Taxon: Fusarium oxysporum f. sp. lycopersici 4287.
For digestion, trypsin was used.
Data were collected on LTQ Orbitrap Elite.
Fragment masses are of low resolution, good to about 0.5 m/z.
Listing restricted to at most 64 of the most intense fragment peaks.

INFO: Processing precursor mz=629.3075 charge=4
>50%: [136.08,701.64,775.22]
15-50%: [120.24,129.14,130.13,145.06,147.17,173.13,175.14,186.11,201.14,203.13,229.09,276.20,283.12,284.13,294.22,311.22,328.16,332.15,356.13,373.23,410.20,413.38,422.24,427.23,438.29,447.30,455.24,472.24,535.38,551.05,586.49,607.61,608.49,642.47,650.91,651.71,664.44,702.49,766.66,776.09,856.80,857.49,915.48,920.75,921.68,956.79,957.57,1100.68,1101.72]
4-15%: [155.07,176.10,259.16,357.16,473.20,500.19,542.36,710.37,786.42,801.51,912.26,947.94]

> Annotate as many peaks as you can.
- 120.24: F immonium
- 129.14: y1-H2O
- 136.08: Y immonium
- 145.06: b2
- 147.17: y1
- 259.16: b3
- 276.20: y2-H2O
- 294.22: y2
- 356.13: b4-NH3
- 373.23: b4
- 422.24: y3
- 455.24: b5-NH3
- 472.24: b5
- 535.38: y4
- 551.05: y9++
- 607.61: y10++ or b11++
- 650.91: y11++
- 664.44: y5
- 701.64: y12++
- 775.22: y13++
- 786.42: b8-NH3
- 801.51: y6
- 856.80: y14++
- 857.49: b16++
- 915.48: y7
- 956.79: y16++
- 1100.68: y9
- 1101.72: y9 13C

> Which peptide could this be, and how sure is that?
SGNNVMAEYFTSLGKNHELQFK
Confidence in the match: 99%

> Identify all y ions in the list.
y1, y2, y3, y4, y5, y6, y7, y9, y11, y12, y13, y14 and y16.